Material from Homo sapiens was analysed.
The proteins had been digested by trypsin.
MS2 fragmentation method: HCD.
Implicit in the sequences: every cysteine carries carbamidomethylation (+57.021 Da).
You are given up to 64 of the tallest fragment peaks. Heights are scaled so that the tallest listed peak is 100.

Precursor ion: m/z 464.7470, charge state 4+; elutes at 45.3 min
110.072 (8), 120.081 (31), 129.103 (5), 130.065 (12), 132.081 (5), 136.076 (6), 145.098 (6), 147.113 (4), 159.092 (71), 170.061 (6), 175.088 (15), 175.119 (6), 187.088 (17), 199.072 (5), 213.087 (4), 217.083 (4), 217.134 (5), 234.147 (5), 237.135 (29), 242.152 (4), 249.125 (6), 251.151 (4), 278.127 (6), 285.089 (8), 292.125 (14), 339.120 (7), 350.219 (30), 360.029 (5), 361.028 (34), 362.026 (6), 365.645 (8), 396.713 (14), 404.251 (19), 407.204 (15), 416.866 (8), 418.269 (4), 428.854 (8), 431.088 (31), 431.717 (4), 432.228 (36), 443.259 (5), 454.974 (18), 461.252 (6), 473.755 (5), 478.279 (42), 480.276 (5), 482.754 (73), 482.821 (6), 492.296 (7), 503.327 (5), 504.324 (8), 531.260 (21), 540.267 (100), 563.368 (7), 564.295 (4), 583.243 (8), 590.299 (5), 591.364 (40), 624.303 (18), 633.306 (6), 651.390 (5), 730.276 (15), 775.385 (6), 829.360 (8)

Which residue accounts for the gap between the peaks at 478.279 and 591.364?
The observed gap, 113.085, agrees with the residue mass of leucine or isoleucine (L/I), 113.084.

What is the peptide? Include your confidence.
  VHLQLWDTAGQERFR, 99%

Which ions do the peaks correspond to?
- y9²⁺, 540.267
- y8²⁺, 482.754
- imm(W), 159.092
- b4, 478.279
- b5, 591.364
- y7²⁺, 432.228
- imm(F), 120.081
- b3, 350.219
- b2, 237.135
- y9-H2O²⁺, 531.260
- y10-H2O²⁺, 624.303
- y6²⁺, 396.713
- imm(H), 110.072
- a5, 563.368
- int(HLQL), 492.296
- y6-NH3, 775.385
- y1, 175.119
- y10²⁺, 633.306
- b4-NH3, 461.252
- int(DT-H2O), 199.072
- y4-NH3, 590.299
- int(HL), 251.151
- int(LQ), 242.152
- int(DT), 217.083

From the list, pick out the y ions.
y1, y6, y7, y8, y9 and y10.

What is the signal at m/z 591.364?
m/z 591.364 is assigned as b5, that is, the first 5 residues (VHLQL), charge 1+.

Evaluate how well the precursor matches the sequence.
+5.4 ppm, based on a calculated m/z of 464.7445.

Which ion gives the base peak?
Identity of m/z 540.267: y9²⁺ - the last 9 residues (DTAGQERFR), charge 2+.